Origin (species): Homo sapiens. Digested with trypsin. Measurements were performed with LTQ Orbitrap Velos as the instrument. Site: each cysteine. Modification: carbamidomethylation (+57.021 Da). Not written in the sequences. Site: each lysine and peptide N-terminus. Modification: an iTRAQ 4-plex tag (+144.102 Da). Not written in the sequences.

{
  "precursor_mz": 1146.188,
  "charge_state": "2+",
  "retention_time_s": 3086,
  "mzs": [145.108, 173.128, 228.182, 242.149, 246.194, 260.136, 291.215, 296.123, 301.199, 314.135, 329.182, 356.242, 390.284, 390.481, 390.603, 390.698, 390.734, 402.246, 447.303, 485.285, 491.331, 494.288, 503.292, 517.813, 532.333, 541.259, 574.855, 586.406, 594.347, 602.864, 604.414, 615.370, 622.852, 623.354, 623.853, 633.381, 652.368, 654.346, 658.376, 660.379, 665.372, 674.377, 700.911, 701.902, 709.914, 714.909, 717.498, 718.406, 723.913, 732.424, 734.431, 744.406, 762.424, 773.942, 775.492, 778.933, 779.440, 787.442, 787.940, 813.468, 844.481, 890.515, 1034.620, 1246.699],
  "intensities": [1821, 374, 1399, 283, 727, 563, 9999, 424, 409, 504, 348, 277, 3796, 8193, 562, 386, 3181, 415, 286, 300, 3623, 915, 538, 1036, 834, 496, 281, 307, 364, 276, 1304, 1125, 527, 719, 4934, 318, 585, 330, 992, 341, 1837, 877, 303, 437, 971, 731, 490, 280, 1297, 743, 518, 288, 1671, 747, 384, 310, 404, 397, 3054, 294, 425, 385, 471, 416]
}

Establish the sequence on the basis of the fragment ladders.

Precursor record: m/z 1146.188 | charge 2+ | neutral mass 2290.361 Da.

y fragments, read from the C-terminus, starting with one water and one proton (19.018):
y1 291.215: +272.197 = K(+144.10)
y2 390.284: +99.069 = V
y3 491.331: +101.047 = T
y4 604.414: +113.083 = L/I
y5 717.498: +113.084 = L/I
Last y ion to whole peptide (MH+): 1573.87 = an open gap

b series from the N-terminal end, starting value H+ (1.007):
b1 260.136: +259.129 = D with the terminal +144.10
b2 532.333: +272.197 = K(+144.10)
b3 633.381: +101.048 = T
b4 762.424: +129.043 = E
b5 1034.620: +272.196 = K(+144.10)
b7 1246.699: +212.079 = maybe D + P; order not shown

The complement of y 717.498 lies 328.18 from b 1246.699: an open gap

What the steps support is DKTEK(212.079 Da)(328.18 Da)LLTVK; they leave the rest open. L = Leu or Ile.

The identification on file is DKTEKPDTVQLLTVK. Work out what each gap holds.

212.079 Da is PD, whose residues add up to 212.080.
328.18 Da is TVQ, whose residues add up to 328.175.
The peptide's calculated mass is 2290.360 Da.

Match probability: 99%
Matched peaks:
291.215 → y1
623.853 → b7++
390.284 → y2
491.331 → y3
787.940 → b10++
665.372 → b8-H2O++
145.108 → intact tag
762.424 → b4
604.414 → y4
723.913 → b9++
615.370 → b3-H2O
674.377 → b8++
532.333 → b2
714.909 → b9-H2O++
260.136 → b1
503.292 → int(KTE)
734.431 → a4
314.135 → int(PDT)
541.259 → int(PDTVQ)
717.498 → y5
1034.620 → b5
844.481 → b11++
296.123 → int(PDT-H2O)
1246.699 → b7
402.246 → int(EK)
779.440 → b10-H2O++ 13C
775.492 → int(KTEK)
329.182 → int(TVQ)
654.346 → int(PDTVQL)
633.381 → b3
778.933 → b10-H2O++
586.406 → y4-H2O
485.285 → int(KPD)
744.406 → b4-H2O
242.149 → int(QL)